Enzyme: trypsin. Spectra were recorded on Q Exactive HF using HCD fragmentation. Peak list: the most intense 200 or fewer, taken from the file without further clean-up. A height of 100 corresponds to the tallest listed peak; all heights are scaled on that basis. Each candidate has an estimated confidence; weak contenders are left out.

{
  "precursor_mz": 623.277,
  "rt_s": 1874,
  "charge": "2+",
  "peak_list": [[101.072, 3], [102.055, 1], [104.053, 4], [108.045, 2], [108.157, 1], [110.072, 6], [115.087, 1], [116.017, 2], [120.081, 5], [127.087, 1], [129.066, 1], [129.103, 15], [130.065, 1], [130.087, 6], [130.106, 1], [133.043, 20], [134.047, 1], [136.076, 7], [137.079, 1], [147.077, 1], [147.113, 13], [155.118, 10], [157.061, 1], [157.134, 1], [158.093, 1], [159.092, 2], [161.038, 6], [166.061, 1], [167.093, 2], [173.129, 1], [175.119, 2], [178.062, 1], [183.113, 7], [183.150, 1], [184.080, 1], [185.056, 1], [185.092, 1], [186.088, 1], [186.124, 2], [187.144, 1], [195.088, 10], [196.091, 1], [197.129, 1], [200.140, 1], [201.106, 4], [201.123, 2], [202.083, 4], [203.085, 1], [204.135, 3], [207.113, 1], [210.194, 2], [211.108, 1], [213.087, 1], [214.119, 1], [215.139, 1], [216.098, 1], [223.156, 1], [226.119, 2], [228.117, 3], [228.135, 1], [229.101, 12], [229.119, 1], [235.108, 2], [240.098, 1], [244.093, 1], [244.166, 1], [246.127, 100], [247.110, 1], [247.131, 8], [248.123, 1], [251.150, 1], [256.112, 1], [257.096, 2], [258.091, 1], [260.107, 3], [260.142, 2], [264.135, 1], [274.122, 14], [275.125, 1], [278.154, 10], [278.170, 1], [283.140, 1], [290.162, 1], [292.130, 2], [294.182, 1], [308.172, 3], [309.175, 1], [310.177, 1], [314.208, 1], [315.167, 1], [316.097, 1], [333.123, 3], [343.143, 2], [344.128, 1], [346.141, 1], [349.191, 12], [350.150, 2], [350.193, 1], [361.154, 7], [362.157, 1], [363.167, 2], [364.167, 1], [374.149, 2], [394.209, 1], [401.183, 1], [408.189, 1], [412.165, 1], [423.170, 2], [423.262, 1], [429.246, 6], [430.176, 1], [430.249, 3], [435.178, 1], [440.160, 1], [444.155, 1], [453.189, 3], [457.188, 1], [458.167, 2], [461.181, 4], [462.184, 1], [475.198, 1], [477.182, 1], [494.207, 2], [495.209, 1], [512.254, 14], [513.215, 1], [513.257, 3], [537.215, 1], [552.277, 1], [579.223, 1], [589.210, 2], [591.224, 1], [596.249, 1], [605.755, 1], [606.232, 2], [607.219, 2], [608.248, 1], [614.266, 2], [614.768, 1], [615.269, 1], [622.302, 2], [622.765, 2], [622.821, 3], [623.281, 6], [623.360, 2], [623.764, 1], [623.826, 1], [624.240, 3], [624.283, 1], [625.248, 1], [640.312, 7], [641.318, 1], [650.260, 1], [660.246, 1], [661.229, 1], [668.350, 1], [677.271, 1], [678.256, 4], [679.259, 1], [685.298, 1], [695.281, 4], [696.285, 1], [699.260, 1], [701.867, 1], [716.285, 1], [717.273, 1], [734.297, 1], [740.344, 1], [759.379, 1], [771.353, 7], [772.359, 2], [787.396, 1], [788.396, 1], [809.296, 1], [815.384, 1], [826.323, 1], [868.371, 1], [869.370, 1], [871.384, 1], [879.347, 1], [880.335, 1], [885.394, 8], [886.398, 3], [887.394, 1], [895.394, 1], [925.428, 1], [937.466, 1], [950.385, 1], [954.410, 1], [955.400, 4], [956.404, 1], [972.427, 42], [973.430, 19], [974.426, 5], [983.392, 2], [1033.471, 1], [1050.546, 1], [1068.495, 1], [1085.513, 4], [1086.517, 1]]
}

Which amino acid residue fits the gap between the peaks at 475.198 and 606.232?
The two peaks differ by 131.034; this matches methionine (M), residue mass 131.040.

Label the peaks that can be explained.
147.113 (y(1) +K), 278.154 (y(2) +M), 349.191 (y(3) +A), 512.254 (y(4) +Y), 640.312 (y(5) +Q), 771.353 (y(6) +M), 885.394 (y(7) +N), 972.427 (y(8) +S), 1085.513 (y(9) +L), 274.122 (b(2) +C(cam)L), 361.154 (b(3) +S), 475.198 (b(4) +N), 606.232 (b(5) +M), 734.297 (b(6) +Q), 129.103 (y(1)-H2O), 130.087 (y(1)-NH3), 260.142 (y(2)-H2O), 868.371 (y(7)-NH3), 954.410 (y(8)-H2O), 955.400 (y(8)-NH3), 1068.495 (y(9)-NH3), 256.112 (b(2)-H2O), 343.143 (b(3)-H2O), 457.188 (b(4)-H2O), 458.167 (b(4)-NH3), 589.210 (b(5)-NH3), 716.285 (b(6)-H2O), 717.273 (b(6)-NH3), 879.347 (b(7)-H2O), 880.335 (b(7)-NH3), 950.385 (b(8)-H2O), 133.043 (a(1)), 246.127 (a(2)), 614.266 (precursor-H2O++), 173.129 (int. LS-CO), 183.113 (int. LS-H2O), 201.123 (int. LS), 202.083 (int. SN), 203.085 (int. AM), 207.113 (int. YA-CO), 235.108 (int. YA), 260.107 (int. MQ), 264.135 (int. QY-CO), 292.130 (int. QY), 315.167 (int. LSN), 333.123 (int. SNM), 363.167 (int. QYA), 374.149 (int. NMQ), 423.170 (int. MQY), 461.181 (int. SNMQ), 494.207 (int. MQYA), 537.215 (int. NMQY), 101.072 (imm(Q)), 104.053 (imm(M)), 136.076 (imm(Y)), 130.106 (y(1)-H2O M+1), 134.047 (a(1) M+1), 137.079 (imm(Y) M+1), 247.131 (a(2) M+1), 275.125 (b(2) M+1), 350.193 (y(3) M+1), 362.157 (b(3) M+1), 364.167 (int. QYA M+1), 462.184 (int. SNMQ M+1), 495.209 (int. MQYA M+1), 513.257 (y(4) M+1), 614.768 (precursor-H2O++ M+1), 615.269 (precursor-H2O++ M+2), 641.318 (y(5) M+1), 772.359 (y(6) M+1), 869.370 (y(7)-NH3 M+1), 886.398 (y(7) M+1), 887.394 (y(7) M+2), 956.404 (y(8)-NH3 M+1), 973.430 (y(8) M+1), 974.426 (y(8) M+2), 1086.517 (y(9) M+1)

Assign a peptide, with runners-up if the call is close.
C(cam)LSNMQYAMK 99%

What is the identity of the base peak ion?
You are looking at a(2) at m/z 246.127, which corresponds to the first 2 residues (CL), charge 1+, minus CO.

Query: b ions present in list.
b2, b3, b4, b5 and b6.